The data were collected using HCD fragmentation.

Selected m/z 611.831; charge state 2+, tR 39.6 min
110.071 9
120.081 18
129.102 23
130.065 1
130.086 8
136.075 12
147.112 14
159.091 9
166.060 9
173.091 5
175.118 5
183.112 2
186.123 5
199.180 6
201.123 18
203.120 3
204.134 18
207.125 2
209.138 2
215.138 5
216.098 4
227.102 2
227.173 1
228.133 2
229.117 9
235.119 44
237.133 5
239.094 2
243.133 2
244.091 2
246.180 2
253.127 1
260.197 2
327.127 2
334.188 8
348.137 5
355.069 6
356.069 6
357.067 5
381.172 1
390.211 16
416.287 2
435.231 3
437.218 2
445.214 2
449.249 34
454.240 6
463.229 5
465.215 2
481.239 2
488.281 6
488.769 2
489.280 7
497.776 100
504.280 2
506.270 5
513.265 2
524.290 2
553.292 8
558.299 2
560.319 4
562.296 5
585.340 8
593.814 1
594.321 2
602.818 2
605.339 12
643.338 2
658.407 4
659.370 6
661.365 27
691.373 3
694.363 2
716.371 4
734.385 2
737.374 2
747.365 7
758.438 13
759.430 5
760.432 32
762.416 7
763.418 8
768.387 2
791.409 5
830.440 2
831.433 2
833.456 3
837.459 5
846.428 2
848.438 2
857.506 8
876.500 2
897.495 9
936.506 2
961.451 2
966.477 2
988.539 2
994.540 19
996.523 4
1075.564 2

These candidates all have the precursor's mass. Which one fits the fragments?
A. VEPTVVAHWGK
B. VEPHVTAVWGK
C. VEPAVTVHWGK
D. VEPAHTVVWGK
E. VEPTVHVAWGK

B - VEPHVTAVWGK.

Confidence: 0.99
Annotation:
* 147.112 = y1
* 204.134 = y2
* 390.211 = y3
* 489.280 = y4
* 560.319 = y5
* 661.365 = y6
* 760.432 = y7
* 897.495 = y8
* 449.249 = y8^2
* 994.540 = y9
* 497.776 = y9^2
* 229.117 = b2
* 463.229 = b4
* 562.296 = b5
* 734.385 = b7
* 833.456 = b8
* 129.102 = y1-18
* 130.086 = y1-17
* 186.123 = y2-18
* 488.769 = y9-18^2
* 553.292 = y10-18^2
* 445.214 = b4-18
* 716.371 = b7-18
* 201.123 = a2
* 435.231 = a4
* 173.091 = TA internal
* 207.125 = PH-28 internal
* 209.138 = HV-28 internal
* 227.102 = EP internal
* 235.119 = PH internal
* 237.133 = HV internal
* 334.188 = PHV internal
* 506.270 = PHVTA internal
* 605.339 = PHVTAV internal
* 110.071 = imm(H)
* 159.091 = imm(W)